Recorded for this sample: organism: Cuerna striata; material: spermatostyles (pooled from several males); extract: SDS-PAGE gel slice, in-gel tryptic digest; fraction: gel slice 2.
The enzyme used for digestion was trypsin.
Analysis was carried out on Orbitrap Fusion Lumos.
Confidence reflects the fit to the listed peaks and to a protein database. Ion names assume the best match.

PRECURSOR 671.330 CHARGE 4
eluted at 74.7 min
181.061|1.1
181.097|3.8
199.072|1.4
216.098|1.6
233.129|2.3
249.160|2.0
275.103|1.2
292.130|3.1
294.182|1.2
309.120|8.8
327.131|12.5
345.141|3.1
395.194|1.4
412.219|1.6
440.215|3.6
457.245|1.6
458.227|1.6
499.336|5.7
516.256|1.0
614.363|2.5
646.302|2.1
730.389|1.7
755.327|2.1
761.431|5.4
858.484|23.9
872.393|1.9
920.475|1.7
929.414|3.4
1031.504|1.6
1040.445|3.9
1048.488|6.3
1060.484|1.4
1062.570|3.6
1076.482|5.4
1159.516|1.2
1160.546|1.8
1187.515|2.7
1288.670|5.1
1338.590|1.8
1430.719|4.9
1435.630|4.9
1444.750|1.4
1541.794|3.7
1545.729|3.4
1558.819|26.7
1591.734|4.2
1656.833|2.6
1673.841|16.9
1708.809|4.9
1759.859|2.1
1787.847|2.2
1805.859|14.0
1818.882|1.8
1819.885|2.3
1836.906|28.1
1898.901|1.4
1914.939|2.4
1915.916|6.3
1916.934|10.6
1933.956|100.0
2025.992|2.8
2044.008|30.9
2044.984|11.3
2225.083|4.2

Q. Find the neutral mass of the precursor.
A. Evaluating 4 × (m/z − 1.00728) gives 2681.291 Da.

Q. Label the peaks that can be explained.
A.
| m/z | ion |
|---|---|
| 499.34 | y4 |
| 614.36 | y5 |
| 761.43 | y6 |
| 858.48 | y7 |
| 1062.57 | y9 |
| 1288.67 | y11 |
| 1558.82 | y13 |
| 1673.84 | y14 |
| 1836.91 | y15 |
| 1933.96 | y16 |
| 1031.50 | y17^2 |
| 2225.08 | y18 |
| 345.14 | b3 |
| 458.23 | b4 |
| 1541.79 | y13-17 |
| 1818.88 | y15-18 |
| 1819.89 | y15-17 |
| 1916.93 | y16-17 |
| 2044.01 | y17-18 |
| 2044.98 | y17-17 |
| 199.07 | b2-18 |
| 327.13 | b3-18 |
| 440.22 | b4-18 |
| 216.10 | int. SQ |
| 292.13 | int. YQ |
| 516.26 | int. PFDR |

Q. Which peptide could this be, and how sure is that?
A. ESQLYQPYDNRPEGFPFDRPVK - 0.99

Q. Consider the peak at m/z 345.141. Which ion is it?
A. mz=345.141; ion=b3; description=the first 3 residues (ESQ), charge 1+

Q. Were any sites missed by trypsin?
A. Zero missed sites.